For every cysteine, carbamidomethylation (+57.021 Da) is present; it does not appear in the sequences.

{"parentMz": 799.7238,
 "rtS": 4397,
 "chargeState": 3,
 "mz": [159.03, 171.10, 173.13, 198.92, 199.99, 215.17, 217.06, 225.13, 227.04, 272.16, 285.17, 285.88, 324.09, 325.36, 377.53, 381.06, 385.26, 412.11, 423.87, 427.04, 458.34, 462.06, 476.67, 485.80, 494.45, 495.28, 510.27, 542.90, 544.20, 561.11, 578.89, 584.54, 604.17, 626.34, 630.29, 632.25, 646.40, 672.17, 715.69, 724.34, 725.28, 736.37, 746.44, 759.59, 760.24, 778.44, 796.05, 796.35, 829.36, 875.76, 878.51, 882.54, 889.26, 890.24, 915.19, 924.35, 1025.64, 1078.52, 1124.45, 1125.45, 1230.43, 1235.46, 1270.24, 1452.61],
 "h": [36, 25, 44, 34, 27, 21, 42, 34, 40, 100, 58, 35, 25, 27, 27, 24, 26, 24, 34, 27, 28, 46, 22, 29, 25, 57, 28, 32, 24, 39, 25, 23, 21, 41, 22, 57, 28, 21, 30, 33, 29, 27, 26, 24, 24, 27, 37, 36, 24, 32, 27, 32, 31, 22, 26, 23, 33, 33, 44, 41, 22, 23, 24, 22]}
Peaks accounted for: 285.17 (y2 +HE) | 495.28 (y4 +PL) | 724.34 (y6 +DN) | 924.35 (y8 +SI) | 1124.45 (y10 +AE) | 1452.61 (y13 +AEQ) | 915.19 (y16^2 +NYV) | 159.03 (b2 +TG) | 272.16 (b3 +L) | 385.26 (b4 +I) | 829.36 (b8-NH3)
Proposed peptide: TGLIPSNYVAEQAESIDNPLHE
P(correct): 99%
Other contenders: none
Modifications: none | Precursor error: -0.0 ppm | Share of listed intensity explained: 22% | Cleavages seen: 10 of 21 | Observed mass: 2396.150 Da | Residues the ladder does not order: T1-G2, P5-S6, N7-V9, A10-Q12, A13-E14, S15-I16, D17-N18, P19-L20, H21-E22

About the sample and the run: For digestion, trypsin was used. MS2 fragmentation method: HCD. Fragment tolerance: 0.5 m/z.